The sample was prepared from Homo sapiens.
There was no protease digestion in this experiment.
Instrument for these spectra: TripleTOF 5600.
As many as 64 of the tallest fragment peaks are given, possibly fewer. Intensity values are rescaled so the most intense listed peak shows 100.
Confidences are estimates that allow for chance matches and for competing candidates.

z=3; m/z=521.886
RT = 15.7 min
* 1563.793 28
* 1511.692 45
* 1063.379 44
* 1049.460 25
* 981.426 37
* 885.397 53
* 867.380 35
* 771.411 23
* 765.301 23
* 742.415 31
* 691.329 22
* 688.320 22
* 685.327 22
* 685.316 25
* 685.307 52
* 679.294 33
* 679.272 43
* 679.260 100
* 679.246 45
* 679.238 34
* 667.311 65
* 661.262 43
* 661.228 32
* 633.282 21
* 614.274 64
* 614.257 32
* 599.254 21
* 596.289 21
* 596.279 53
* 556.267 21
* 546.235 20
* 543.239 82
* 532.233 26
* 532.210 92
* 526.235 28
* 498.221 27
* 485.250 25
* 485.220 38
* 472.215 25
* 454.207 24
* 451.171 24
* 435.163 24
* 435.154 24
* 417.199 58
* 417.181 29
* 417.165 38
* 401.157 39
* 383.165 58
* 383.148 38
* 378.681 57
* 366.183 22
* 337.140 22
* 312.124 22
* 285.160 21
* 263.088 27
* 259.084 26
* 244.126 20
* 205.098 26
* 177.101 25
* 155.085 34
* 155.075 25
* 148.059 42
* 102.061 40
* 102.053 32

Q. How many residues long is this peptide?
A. 16 residues.

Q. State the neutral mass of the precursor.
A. Result 1562.636 Da; calc: (m/z − 1.00728) × 3.

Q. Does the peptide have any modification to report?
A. None to report.

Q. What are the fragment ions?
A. 148.06 is y1, 263.09 is y2, 679.26 is y6, 401.16 is b4, 472.22 is b5, 543.24 is b6, 614.27 is b7, 685.32 is b8, 885.40 is b10, 661.26 is y6-H2O, 312.12 is b3-H2O, 383.15 is b4-H2O, 454.21 is b5-H2O, 596.28 is b7-H2O, 667.31 is b8-H2O, 867.38 is b10-H2O, 102.05 is a1, 285.16 is int. AAAA, 417.18 is int. PGFD, 435.15 is int. GFDD, 532.21 is int. PGFDD

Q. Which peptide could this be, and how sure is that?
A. EAEAAAAAAEPGFDDE
Probability correct: 0.99